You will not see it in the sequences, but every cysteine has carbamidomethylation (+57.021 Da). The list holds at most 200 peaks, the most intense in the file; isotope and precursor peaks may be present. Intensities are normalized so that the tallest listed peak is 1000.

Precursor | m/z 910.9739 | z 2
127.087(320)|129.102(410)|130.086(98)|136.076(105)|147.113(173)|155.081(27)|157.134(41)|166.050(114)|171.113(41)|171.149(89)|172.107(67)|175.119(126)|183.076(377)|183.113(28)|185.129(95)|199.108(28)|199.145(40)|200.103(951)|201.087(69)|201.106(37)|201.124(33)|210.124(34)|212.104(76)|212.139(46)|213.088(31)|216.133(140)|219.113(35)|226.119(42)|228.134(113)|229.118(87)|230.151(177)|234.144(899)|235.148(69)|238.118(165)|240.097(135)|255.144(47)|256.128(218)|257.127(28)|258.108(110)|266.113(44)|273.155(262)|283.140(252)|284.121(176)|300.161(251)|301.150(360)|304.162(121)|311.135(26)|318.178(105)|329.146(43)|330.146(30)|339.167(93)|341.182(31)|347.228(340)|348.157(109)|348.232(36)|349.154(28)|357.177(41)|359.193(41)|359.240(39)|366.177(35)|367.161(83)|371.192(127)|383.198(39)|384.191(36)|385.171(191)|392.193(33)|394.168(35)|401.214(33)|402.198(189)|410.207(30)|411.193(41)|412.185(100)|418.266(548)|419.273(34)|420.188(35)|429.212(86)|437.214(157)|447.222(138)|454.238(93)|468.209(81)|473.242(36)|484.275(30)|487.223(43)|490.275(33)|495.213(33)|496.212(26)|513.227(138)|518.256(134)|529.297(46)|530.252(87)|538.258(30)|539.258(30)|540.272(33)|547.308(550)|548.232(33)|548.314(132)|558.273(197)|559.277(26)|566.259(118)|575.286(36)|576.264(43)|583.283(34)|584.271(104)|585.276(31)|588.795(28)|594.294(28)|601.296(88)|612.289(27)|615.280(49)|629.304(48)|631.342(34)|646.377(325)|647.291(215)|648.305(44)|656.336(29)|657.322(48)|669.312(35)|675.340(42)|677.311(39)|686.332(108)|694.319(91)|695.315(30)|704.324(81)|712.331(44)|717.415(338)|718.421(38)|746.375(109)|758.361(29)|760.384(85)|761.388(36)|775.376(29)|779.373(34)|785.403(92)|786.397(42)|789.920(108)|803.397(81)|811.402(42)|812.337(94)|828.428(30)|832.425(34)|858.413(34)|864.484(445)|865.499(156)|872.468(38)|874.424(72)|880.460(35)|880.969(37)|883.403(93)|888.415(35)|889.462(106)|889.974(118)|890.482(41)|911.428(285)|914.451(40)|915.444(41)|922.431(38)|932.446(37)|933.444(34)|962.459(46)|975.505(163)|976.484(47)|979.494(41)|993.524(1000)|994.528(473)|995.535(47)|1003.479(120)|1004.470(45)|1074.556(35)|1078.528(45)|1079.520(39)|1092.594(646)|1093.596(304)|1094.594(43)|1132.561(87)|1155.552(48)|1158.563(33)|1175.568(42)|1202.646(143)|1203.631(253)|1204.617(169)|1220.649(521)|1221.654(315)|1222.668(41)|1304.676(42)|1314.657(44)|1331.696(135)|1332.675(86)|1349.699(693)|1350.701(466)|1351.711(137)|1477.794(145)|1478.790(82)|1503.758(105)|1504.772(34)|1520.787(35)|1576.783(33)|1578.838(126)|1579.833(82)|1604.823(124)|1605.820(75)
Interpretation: AQTK(carb)EQVEFAVEAISK
Confidence in the match: probable
Calculated mass: 1819.9316 Da; Mass error: +0.9 ppm; From protein: Myosin motor domain-containing protein (DPMN_026642, A0A9D4RDQ0); Protein positions: 312-327; Species: Dreissena polymorpha; Residues the ladder does not order: A1-Q2
Fragment assignments: 129.102 is y1-H2O; 130.086 is y1-NH3; 147.113 is y1; 157.134 is internal AI-CO; 171.113 is internal AV; 172.107 is a2; 183.076 is b2-NH3; 183.113 is internal IS-H2O; 185.129 is internal AI; 200.103 is b2; 201.087 is internal EA; 201.106 is b2 iso1; 201.124 is internal IS; 216.133 is y2-H2O; 219.113 is internal FA; 228.134 is internal QV; 229.118 is internal VE; 234.144 is y2; 235.148 is y2 iso1; 240.097 is internal EQ-H2O; 258.108 is internal EQ; 273.155 is a3; 283.140 is b3-H2O; 284.121 is b3-NH3; 301.150 is b3; 318.178 is internal FAV; 330.146 is internal EFA-H2O; 339.167 is internal EQV-H2O; 347.228 is y3; 348.157 is internal EFA; 348.232 is y3 iso1; 357.177 is internal EQV; 371.192 is internal AVEA; 401.214 is internal QTK(carb); 402.198 is internal TK(carb)E; 418.266 is y4; 419.273 is y4 iso1; 447.222 is internal VEFA; 454.238 is b4-H2O; 529.297 is y5-H2O; 547.308 is y5; 548.314 is y5 iso1; 583.283 is b5-H2O; 584.271 is b5-NH3; 585.276 is b5-NH3 iso1; 601.296 is b5; 629.304 is b11-NH3 2+; 646.377 is y6; 712.331 is b6-NH3; 717.415 is y7; 718.421 is y7 iso1; 785.403 is b14-H2O 2+; 828.428 is b7; 864.484 is y8; 975.505 is y9-H2O; 993.524 is y9; 994.528 is y9 iso1; 995.535 is y9 iso2; 1092.594 is y10; 1093.596 is y10 iso1; 1094.594 is y10 iso2; 1175.568 is b10; 1202.646 is y11-H2O; 1203.631 is y11-NH3; 1220.649 is y11; 1221.654 is y11 iso1; 1332.675 is y12-NH3; 1349.699 is y12; 1350.701 is y12 iso1; 1351.711 is y12 iso2; 1503.758 is y13-NH3; 1504.772 is y13-NH3 iso1; 1520.787 is y13; 1604.823 is y14-NH3; 1605.820 is y14-NH3 iso1

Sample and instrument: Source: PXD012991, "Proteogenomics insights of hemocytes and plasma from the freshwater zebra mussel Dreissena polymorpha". The sample was prepared from Dreissena polymorpha. Digestion was done with trypsin. What were the spectra measured on? Q Exactive.